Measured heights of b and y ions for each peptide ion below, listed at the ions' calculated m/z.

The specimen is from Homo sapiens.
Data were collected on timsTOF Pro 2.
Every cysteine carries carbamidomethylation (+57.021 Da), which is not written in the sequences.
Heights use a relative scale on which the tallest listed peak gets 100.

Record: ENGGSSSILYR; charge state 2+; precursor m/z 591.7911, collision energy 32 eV
338.182 75 y2
451.266 91 y3
564.350 86 y4
651.382 58 y5
738.414 91 y6
825.446 92 y7
845.400 84 b9
882.468 72 y8
939.489 100 y9
1008.463 55 b10

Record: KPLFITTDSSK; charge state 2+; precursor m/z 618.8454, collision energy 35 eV
321.177 75 y3
537.251 47 y5
638.299 73 y6
898.452 100 y8
1011.536 47 y9
1108.589 98 y10

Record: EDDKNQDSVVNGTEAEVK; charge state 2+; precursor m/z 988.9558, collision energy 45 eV
845.327 49 b7
847.416 59 y8
946.484 41 y9
1132.584 78 y11
1247.611 100 y12
1375.670 17 y13

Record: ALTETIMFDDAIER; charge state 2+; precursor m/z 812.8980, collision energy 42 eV
286.176 21 b3
304.162 42 y2
415.219 41 b4
417.246 23 y3
488.283 29 y4
516.266 32 b5
603.310 22 y5
629.350 29 b6
718.337 57 y6
760.391 12 b7
865.405 100 y7
907.459 13 b8
996.445 69 y8
1109.530 27 y9
1210.577 50 y10
1321.634 24 b12
1339.620 17 y11
1440.667 21 y12

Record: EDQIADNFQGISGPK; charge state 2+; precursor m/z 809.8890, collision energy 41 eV
301.187 43 y3
373.135 60 b3
388.219 86 y4
501.303 100 y5
557.257 69 b5
558.325 65 y6
686.383 36 y7
833.452 44 y8
947.495 56 y9
1062.521 39 y10
1133.559 14 y11
1246.643 6 y12
1374.701 54 y13

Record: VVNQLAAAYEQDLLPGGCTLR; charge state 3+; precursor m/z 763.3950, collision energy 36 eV
313.187 23 b3
380.692 38 y7^2
389.251 19 y3
441.246 32 b4
554.330 24 b5
606.303 20 y5
625.367 19 b6
663.324 22 y6
696.404 18 b7
760.377 100 y7
761.372 38 y13^2
767.441 49 b8
873.461 26 y8
930.504 4 b9
1229.631 4 y11

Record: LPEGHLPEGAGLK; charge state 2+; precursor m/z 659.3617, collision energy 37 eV
340.187 79 b3
445.277 89 y5
534.267 64 b5
671.372 100 y7
784.456 48 y8
930.468 41 b9
978.537 39 y10
1107.579 66 y11
1204.632 33 y12